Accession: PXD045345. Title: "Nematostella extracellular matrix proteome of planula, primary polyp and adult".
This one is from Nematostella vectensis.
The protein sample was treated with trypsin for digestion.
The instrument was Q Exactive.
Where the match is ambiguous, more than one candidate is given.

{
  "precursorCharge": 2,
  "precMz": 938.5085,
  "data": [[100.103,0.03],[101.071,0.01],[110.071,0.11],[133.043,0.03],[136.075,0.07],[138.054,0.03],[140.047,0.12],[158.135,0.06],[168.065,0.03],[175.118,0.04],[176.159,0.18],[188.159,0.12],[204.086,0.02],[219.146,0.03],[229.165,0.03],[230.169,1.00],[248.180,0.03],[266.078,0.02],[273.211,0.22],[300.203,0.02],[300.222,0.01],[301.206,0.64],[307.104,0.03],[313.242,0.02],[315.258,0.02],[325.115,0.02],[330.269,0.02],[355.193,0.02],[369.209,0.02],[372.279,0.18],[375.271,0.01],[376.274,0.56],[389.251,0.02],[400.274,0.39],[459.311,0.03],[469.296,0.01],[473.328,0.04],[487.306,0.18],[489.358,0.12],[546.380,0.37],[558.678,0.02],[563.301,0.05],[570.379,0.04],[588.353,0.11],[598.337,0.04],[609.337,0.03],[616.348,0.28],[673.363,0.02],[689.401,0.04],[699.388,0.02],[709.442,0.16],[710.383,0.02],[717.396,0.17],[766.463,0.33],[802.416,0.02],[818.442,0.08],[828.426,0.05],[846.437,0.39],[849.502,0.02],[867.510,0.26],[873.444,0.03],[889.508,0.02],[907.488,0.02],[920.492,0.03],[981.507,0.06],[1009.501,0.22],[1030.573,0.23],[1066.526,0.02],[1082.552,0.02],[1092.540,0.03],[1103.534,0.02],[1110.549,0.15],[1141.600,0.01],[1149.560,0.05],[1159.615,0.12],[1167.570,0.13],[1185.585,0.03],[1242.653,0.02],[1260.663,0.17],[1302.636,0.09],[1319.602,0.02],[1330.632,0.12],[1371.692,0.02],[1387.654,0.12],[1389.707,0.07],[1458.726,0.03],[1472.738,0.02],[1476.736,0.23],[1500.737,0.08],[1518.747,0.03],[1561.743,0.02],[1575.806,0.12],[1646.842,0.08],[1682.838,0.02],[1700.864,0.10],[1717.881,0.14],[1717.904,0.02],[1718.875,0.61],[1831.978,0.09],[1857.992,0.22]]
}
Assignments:
| m/z | ion |
|---|---|
| 136.075 | imm Y |
| 230.169 | whole tag |
| 273.211 | a1 |
| 301.206 | b1 |
| 372.279 | a2 |
| 376.274 | y1 |
| 400.274 | b2 |
| 459.311 | a3 |
| 469.296 | b3-H2O |
| 487.306 | b3 |
| 489.358 | y2 |
| 546.380 | y3 |
| 588.353 | a4 |
| 598.337 | b4-H2O |
| 616.348 | b4 |
| 689.401 | a5 |
| 699.388 | b5-H2O |
| 709.442 | y4 |
| 717.396 | b5 |
| 766.463 | y5 |
| 818.442 | a6 |
| 828.426 | b6-H2O |
| 846.437 | b6 |
| 849.502 | y6-H2O |
| 867.510 | y6 |
| 981.507 | a7 |
| 1009.501 | b7 |
| 1030.573 | y7 |
| 1082.552 | a8 |
| 1092.540 | b8-H2O |
| 1110.549 | b8 |
| 1141.600 | y8-H2O |
| 1149.560 | b9-H2O |
| 1159.615 | y8 |
| 1167.570 | b9 |
| 1242.653 | y9-H2O |
| 1260.663 | y9 |
| 1302.636 | a10 |
| 1330.632 | b10 |
| 1371.692 | y10-H2O |
| 1387.654 | b11 |
| 1389.707 | y10 |
| 1458.726 | y11-H2O |
| 1472.738 | a12 |
| 1476.736 | y11 |
| 1500.737 | b12 |
| 1575.806 | y12 |
Rank 1: [TMT6plex]-AVSETEYTGYGLK[TMT6plex]
Confidence: 99%
Modified residues: a TMT 6/10/11-plex tag on the N-terminus and a TMT 6/10/11-plex tag on K13 | Source protein: Neural proliferation differentiation and control protein 1 (NEMVEDRAFT_v1g245479, A7SIF2) | Position in protein: 290-302 | Organism: Nematostella vectensis